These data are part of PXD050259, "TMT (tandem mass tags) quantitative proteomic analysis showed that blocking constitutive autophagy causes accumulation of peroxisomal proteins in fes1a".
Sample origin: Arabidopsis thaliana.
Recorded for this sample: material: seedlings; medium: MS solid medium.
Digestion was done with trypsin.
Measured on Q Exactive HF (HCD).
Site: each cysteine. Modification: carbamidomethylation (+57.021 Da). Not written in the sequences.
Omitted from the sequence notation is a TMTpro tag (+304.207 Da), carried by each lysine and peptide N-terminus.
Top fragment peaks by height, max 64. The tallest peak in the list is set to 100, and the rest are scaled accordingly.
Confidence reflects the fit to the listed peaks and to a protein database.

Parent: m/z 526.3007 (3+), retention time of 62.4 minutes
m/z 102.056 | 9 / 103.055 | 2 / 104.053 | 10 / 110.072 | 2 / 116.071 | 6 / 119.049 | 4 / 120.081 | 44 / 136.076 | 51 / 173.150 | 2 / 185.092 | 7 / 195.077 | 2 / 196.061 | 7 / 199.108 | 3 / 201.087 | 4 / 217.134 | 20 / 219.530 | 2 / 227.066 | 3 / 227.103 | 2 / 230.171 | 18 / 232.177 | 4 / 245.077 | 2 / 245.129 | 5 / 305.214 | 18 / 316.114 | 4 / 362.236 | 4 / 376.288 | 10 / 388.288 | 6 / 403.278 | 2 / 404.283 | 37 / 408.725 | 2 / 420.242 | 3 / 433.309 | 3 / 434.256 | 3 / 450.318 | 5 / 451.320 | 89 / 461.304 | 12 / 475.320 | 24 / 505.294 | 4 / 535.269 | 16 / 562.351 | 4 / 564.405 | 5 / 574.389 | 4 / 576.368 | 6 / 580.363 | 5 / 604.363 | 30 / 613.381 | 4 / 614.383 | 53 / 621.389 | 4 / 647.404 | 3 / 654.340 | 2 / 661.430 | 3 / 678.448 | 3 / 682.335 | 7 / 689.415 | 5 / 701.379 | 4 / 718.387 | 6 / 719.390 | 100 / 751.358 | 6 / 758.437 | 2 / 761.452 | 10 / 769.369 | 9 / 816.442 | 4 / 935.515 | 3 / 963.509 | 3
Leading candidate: VAEDPFYK
Confidence: 99%
Lower-ranked matches: none
PTMs: only the fixed ones | Precursor mass error: +0.6 ppm | Intensity explained: 73% | Bonds covered: 7 of 7
Annotation:
719.390 → b4
451.320 → y1
614.383 → y2
136.076 → immonium Y
120.081 → immonium F
404.283 → b1
604.363 → b3
475.320 → b2
217.134 → int. PF-28
305.214 → tag ion
761.452 → y3
376.288 → a1
102.056 → immonium E
576.368 → a3
245.129 → int. PF
316.114 → int. AED
701.379 → b4-18
816.442 → b5
201.087 → int. AE
227.066 → int. ED-18
935.515 → a6
433.309 → y1-18
963.509 → b6
245.077 → int. ED